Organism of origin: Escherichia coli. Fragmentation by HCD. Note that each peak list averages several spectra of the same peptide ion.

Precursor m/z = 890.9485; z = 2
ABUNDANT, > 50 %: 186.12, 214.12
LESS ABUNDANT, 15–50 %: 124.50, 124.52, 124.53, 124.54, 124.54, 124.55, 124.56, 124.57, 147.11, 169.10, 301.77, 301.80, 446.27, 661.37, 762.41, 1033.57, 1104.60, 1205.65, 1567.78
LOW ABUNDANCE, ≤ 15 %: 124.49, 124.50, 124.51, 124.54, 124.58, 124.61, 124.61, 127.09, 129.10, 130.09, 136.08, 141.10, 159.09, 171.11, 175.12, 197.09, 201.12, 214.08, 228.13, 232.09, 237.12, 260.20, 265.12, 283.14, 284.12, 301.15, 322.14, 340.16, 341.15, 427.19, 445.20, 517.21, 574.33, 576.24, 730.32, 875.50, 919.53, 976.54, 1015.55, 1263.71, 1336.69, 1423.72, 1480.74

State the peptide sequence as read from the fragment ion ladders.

Precursor m/z 890.9485 at 2+ works out to 1779.882 Da neutral mass.

y ions, from the C-terminus, starting at water plus a proton (19.018):
y1 147.11: +128.09 = K
y2 260.20: +113.09 = L/I
y3 446.27: +186.07 = W
y4 574.33: +128.06 = Q
y5 661.37: +87.04 = S
y6 762.41: +101.04 = T
y7 875.50: +113.09 = L/I
y8 976.54: +101.04 = T
y9 1033.57: +57.03 = G
y10 1104.60: +71.03 = A
y11 1205.65: +101.05 = T
y12 1336.69: +131.04 = M
y13 1423.72: +87.03 = S
y14 1480.74: +57.02 = G
y15 1567.78: +87.04 = S
Subtract the last y ion from the whole peptide (MH+): 213.11 = a gap consistent with G + R, or N + V

With a proton (1.007) as the starting point, the b ladder from the N-terminus reads:
b2 214.12: +213.11 = a gap consistent with G + R, or N + V
b3 301.15: +87.03 = S
b5 445.20: +144.05 = a gap consistent with G + S
b6 576.24: +131.04 = M

Together the steps give [213.11 Da]SGSMTAGTLTSQWLK, with each open stretch written as its mass. L stands for leucine or isoleucine, which have the same mass.

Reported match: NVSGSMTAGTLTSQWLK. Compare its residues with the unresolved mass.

NV weighs 213.111, for the gap of 213.11.
Whole peptide: calculated 1779.883 Da, measured 1779.882.

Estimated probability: 0.99
What each peak is: 129.10: y1-H2O; 130.09: y1-NH3; 147.11: y1; 159.09: immonium W; 186.12: a2; 197.09: b2-NH3; 214.08: internal SGS-H2O; 214.12: b2; 232.09: internal SGS; 260.20: y2; 283.14: b3-H2O; 284.12: b3-NH3; 301.15: b3; 340.16: b4-H2O; 341.15: b4-NH3; 427.19: b5-H2O; 445.20: b5; 446.27: y3; 574.33: y4; 576.24: b6; 661.37: y5; 730.32: b8-H2O; 762.41: y6; 875.50: y7; 976.54: y8; 1015.55: y9-H2O; 1033.57: y9; 1104.60: y10; 1205.65: y11; 1336.69: y12; 1423.72: y13; 1480.74: y14; 1567.78: y15